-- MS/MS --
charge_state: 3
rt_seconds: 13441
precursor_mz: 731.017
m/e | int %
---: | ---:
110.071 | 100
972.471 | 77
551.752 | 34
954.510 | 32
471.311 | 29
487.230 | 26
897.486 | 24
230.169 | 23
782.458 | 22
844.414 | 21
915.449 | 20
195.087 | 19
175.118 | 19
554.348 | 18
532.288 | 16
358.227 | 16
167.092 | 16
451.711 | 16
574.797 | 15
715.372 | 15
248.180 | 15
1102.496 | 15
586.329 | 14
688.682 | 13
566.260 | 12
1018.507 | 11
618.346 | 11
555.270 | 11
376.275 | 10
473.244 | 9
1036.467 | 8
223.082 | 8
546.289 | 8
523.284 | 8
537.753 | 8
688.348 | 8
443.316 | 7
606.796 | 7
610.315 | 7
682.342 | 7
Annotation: 110.071 = Imm-H, 175.118 = y1, 230.169 = cleaved tag, 358.227 = b2, 443.316 = a3, 471.311 = b3, 473.244 = y4-CH4SO, 554.348 = b4-CH4SO, 586.329 = y5-CH4SO, 606.796 = b10(2+), 618.346 = b4, 715.372 = y6-CH4SO, 782.458 = b6-CH4SO, 844.414 = y7-CH4SO, 897.486 = b7-CH4SO, 915.449 = y8-CH4SO, 954.510 = b8-CH4SO, 972.471 = y9-CH4SO, 1018.507 = b8, 1036.467 = y9
Top hit: (tmt)-GALM(ox)LDDGHGAEELSQM(ox)R (highly likely)
PTMs: a TMT 6/10/11-plex tag on the N-terminus, oxidation on M4 and oxidation on M17; Formula: C86[13C]4H148N25[15N]O33S2; Explained intensity: 64%; Bonds covered: 7 of 17; Species: Chlamydomonas reinhardtii; Order not fixed by the main ion series: G1-A2, L5-G8, A11-M17

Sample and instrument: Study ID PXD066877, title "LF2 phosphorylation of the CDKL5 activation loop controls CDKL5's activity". Sample from Chlamydomonas reinhardtii. The sample: method: TMT 6-plex, Q Exactive Plus. The sample was digested using trypsin. The spectra were recorded with HCD fragmentation.